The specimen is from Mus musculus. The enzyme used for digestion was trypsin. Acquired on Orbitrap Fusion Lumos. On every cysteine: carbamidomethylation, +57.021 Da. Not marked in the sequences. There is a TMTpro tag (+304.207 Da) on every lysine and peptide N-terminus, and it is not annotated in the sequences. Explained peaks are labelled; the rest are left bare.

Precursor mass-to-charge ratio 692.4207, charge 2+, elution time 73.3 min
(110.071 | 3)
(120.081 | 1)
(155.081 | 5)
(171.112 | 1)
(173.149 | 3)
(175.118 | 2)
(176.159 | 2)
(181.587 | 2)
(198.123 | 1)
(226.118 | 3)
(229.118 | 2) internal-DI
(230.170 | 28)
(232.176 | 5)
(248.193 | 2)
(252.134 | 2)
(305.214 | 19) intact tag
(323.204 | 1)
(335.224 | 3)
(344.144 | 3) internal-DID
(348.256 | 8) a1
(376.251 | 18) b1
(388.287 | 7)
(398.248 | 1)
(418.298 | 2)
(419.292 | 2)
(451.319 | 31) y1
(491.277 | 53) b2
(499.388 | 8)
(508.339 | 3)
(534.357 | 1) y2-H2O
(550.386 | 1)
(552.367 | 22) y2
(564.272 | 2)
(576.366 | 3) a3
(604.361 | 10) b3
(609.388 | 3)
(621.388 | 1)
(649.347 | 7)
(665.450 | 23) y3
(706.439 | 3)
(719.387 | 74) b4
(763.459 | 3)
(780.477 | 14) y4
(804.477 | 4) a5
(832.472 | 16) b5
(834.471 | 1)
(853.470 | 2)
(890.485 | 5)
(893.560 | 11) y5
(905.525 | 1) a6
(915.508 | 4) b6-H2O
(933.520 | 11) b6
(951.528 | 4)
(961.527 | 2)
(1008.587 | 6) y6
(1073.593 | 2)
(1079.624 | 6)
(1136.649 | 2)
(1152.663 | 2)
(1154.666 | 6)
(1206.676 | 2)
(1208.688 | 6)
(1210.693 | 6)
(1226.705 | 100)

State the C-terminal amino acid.
Lysine (K).

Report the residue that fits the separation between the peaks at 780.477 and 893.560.
The interval measures 113.083 and matches leucine or isoleucine (L/I), residue mass 113.084.

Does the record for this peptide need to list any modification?
No, none.

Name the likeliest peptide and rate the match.
1) ADIDLTK (probable, 85%)
2) ADLDITK (outside chance, 15%)
Leucine and isoleucine cannot be told apart here.
Apparently also in the isolation window: GETGALGAPGAPGPPGSPGPAGPTGK, charge 4, m/z 691.63; its peaks: y2 508.339, y3 609.388, b4 649.347, y4 706.439, y5 763.459, b7 890.485, b8 961.527